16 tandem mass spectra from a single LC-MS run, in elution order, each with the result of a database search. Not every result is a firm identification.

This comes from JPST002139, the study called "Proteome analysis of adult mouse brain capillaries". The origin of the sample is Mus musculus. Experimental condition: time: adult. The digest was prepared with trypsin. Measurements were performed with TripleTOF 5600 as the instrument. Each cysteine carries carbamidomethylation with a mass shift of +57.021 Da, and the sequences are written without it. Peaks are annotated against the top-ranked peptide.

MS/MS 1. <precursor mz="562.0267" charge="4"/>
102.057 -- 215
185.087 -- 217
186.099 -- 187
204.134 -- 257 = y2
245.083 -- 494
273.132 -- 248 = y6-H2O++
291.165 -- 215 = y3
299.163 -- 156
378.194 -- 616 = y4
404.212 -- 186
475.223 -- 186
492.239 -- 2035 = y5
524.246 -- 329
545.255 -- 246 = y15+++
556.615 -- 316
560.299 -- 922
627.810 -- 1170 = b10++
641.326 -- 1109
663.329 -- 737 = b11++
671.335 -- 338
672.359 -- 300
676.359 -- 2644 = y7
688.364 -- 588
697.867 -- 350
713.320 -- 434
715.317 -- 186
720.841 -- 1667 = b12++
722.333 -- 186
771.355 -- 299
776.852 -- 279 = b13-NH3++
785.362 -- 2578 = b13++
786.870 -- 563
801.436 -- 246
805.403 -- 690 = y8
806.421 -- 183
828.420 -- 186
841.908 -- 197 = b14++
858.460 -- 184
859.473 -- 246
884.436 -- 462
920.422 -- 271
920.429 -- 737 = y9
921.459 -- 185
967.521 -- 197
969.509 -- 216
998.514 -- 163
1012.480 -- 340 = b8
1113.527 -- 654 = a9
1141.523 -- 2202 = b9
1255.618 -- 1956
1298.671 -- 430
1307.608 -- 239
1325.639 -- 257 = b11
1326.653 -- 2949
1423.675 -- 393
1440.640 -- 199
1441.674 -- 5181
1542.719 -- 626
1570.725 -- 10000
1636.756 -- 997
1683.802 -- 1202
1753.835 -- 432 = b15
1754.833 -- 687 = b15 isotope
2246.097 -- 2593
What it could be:
1. RQAQQERDELADEIANSSGK (prob. 99%)

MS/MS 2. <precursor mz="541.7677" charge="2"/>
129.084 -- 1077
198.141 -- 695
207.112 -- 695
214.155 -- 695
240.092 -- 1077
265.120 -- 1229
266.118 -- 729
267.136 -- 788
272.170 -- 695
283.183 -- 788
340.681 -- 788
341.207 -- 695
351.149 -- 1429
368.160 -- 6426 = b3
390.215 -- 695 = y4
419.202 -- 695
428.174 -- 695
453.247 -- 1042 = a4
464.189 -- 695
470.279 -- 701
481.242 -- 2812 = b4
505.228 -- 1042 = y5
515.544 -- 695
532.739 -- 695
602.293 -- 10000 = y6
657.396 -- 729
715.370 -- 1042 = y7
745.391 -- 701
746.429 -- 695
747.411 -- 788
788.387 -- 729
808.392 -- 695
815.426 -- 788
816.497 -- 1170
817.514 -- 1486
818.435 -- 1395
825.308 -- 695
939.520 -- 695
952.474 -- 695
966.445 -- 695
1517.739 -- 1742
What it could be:
1. [Gln->pyro-Glu]-QQQLPDGTGR (prob. 90%)

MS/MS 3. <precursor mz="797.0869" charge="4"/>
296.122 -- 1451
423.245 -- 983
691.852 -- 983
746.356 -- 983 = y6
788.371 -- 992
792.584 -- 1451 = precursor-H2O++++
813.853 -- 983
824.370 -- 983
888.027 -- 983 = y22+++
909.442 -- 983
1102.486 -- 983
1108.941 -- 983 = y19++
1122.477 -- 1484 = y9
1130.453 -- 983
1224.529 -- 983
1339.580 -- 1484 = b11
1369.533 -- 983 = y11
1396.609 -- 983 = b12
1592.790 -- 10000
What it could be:
1. AHSVEECRCPIGYSGLSCESCDAHFTR (prob. 90%)

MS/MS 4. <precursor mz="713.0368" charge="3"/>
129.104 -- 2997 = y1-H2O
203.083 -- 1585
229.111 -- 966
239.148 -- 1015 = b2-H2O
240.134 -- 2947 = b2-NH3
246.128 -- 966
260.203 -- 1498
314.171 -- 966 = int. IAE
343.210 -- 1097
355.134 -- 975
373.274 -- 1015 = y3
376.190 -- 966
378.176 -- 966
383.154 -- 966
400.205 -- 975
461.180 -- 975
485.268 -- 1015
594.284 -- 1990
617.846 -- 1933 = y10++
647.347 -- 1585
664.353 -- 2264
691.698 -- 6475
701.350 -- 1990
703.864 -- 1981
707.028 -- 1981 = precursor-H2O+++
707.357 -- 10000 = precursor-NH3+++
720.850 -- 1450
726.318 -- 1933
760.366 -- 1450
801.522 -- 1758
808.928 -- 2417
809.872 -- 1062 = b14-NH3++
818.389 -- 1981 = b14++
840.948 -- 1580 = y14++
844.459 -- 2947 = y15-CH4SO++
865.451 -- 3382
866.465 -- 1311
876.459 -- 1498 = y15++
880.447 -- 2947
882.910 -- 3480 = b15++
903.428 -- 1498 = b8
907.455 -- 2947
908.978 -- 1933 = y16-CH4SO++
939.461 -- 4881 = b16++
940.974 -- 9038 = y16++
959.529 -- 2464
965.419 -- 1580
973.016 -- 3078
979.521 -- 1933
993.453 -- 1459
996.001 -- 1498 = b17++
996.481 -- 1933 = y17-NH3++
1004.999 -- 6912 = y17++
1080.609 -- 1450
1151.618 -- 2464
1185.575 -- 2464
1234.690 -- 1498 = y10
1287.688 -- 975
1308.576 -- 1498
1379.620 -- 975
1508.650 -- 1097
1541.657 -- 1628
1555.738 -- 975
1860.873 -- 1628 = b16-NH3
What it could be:
1. KQEAAIM[Oxidation]DYNRDIAEIIK (prob. 99%)

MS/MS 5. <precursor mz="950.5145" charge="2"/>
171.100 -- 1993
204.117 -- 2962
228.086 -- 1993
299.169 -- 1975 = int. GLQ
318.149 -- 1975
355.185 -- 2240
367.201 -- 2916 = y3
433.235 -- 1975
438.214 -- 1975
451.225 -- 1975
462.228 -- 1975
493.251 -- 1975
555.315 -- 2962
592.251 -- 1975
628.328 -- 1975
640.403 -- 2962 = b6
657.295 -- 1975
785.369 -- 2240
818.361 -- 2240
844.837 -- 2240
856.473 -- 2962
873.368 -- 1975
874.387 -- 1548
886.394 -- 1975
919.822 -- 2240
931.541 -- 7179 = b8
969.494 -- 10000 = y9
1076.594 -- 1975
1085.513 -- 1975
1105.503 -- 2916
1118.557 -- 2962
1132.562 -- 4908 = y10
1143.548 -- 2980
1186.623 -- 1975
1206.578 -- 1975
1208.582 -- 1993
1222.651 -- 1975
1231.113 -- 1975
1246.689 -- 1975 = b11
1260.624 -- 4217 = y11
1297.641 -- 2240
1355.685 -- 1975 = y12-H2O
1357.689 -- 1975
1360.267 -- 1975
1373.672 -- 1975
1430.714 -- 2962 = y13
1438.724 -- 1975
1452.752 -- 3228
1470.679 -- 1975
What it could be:
1. KVLEGLQYPFAVTSYGK (prob. 90%)

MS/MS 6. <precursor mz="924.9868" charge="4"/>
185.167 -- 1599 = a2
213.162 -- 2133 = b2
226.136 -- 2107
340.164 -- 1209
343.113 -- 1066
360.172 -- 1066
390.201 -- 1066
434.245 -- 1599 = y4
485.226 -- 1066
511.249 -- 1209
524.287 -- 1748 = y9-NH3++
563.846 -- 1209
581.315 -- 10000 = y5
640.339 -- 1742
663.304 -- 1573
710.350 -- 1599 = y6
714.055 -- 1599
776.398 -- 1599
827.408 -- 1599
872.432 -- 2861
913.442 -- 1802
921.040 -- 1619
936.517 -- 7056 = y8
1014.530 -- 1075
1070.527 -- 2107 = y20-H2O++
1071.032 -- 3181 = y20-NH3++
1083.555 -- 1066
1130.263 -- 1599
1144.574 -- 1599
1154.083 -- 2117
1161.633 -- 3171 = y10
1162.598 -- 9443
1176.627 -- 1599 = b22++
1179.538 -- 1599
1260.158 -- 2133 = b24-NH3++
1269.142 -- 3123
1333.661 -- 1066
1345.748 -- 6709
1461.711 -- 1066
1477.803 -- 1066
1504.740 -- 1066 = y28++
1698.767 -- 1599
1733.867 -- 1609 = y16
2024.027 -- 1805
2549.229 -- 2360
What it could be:
1. LVPLEHGEIHTSLINGRPSADDPSPQLLEFTSAR (prob. 60%)

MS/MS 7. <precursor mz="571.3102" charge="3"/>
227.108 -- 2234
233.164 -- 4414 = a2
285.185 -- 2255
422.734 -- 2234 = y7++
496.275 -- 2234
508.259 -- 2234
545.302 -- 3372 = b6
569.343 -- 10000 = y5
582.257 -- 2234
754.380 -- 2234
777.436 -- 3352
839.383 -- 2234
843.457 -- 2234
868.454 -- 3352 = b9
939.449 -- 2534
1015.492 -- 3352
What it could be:
1. LFVGGAPPEFQPSPLR (prob. 60%)

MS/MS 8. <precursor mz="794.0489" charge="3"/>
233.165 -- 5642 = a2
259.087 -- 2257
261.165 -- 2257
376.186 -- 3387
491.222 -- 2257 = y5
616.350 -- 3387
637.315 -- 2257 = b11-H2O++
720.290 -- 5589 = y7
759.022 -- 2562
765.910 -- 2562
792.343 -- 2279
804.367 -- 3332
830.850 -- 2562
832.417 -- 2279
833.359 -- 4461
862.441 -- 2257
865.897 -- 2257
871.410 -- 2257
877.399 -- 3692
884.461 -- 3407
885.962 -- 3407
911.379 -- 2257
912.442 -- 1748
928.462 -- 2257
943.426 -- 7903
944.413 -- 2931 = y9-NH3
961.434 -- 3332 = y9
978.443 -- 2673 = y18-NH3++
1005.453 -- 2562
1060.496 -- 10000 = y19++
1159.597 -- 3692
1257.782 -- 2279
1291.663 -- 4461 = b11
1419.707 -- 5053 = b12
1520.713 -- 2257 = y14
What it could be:
1. IFFSDIHFGNIQQINDDGSGR (prob. 90%)

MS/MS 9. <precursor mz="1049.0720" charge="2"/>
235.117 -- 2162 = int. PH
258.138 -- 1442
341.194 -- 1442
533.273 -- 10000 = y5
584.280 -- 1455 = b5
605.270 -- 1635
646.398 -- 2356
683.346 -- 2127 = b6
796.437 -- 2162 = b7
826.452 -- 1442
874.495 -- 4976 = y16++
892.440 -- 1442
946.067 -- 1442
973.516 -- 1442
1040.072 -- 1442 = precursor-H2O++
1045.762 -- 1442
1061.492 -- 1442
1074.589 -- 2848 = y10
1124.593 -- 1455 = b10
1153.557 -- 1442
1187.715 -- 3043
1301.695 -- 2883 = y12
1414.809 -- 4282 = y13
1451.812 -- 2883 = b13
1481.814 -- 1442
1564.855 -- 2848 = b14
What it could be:
1. VYSPHVLNLTLVDLPGMTK (prob. 90%)

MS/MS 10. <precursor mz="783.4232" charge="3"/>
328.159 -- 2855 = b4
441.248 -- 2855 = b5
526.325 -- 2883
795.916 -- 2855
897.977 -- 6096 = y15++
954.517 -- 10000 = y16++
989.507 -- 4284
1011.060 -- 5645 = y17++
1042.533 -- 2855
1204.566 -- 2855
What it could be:
1. AGAQLIGFYDEIRTPLLSDIR (prob. 60%)

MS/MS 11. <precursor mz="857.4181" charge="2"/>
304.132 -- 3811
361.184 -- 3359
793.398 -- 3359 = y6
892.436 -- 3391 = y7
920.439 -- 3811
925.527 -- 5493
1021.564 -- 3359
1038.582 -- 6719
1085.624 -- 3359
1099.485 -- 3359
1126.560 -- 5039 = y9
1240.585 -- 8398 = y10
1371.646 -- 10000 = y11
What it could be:
1. ATGIMNSFVNDIFER (prob. 90%)

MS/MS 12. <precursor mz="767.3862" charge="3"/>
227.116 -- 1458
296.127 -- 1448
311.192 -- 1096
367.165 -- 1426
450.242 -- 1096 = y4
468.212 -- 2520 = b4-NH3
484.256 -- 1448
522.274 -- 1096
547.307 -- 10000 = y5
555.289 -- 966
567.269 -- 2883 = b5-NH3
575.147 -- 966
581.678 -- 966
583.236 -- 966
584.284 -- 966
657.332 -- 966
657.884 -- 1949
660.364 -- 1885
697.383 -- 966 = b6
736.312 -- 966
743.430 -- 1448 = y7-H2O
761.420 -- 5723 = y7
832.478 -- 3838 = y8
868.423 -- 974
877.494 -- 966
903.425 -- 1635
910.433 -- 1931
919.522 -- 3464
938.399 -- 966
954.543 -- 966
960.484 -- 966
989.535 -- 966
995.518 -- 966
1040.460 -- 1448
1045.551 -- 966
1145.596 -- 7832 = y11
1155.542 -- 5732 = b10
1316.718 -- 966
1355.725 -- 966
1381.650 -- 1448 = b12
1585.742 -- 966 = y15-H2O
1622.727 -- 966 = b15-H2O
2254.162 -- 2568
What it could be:
1. QLENVLDDLDPESATLPAGFR (prob. 90%)

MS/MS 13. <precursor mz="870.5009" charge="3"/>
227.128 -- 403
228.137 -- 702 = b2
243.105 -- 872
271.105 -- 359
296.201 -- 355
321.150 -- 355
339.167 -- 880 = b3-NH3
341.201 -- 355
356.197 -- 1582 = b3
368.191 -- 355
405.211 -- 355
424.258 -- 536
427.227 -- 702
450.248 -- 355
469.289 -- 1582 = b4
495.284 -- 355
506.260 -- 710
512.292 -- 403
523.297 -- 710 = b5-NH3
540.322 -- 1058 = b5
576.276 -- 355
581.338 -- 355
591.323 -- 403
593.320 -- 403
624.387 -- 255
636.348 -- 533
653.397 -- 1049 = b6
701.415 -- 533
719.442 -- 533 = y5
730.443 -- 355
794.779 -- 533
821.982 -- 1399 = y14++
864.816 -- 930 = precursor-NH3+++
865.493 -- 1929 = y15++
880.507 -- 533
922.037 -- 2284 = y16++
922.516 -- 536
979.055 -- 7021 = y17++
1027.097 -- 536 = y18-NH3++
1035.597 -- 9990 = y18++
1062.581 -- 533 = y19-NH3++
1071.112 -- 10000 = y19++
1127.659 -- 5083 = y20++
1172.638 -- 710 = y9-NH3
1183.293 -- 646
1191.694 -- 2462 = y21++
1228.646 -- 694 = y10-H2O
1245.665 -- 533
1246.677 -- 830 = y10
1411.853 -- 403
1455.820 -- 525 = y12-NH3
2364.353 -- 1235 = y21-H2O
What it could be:
1. LNQLAINLSGIILGINQDRFIQR (prob. 90%)

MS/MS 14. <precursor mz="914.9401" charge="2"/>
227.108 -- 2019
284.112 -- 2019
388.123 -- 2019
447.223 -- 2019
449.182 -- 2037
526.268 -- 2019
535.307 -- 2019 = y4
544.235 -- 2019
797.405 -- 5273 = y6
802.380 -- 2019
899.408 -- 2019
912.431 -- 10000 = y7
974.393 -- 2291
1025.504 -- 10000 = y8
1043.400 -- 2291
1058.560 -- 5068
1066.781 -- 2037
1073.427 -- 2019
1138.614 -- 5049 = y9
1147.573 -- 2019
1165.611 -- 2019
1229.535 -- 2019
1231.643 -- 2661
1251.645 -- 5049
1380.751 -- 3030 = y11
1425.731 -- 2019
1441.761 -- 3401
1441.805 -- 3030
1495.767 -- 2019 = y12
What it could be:
1. FADDELIIDFDNFVR (prob. 90%)

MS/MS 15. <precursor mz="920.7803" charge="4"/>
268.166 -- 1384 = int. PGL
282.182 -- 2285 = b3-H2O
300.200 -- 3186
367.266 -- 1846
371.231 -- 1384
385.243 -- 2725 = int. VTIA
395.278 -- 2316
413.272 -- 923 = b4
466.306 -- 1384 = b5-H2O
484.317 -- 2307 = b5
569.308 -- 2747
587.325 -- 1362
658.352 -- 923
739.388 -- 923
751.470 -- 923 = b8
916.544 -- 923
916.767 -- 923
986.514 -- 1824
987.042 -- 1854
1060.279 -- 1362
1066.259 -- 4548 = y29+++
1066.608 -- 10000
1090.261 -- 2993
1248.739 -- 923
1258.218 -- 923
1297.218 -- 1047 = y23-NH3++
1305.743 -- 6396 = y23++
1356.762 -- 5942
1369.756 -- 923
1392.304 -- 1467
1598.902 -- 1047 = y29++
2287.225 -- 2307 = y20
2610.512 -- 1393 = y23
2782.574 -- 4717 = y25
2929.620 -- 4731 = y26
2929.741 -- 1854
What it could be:
1. VVTIAPGLFATPLLTTLPEKVRNFLASQVPFPSR (prob. 60%)

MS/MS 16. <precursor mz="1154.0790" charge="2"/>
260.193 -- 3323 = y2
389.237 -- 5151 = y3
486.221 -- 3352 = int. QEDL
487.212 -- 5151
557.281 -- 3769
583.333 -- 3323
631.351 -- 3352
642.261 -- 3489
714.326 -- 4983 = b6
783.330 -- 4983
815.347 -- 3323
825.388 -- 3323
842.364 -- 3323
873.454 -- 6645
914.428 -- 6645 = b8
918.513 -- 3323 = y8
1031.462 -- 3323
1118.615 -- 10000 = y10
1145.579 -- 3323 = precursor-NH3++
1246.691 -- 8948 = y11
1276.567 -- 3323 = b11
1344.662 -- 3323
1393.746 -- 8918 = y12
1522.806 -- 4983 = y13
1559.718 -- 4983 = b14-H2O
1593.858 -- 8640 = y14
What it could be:
1. VQEDLEAEFQSLTSVLEELK (prob. 90%)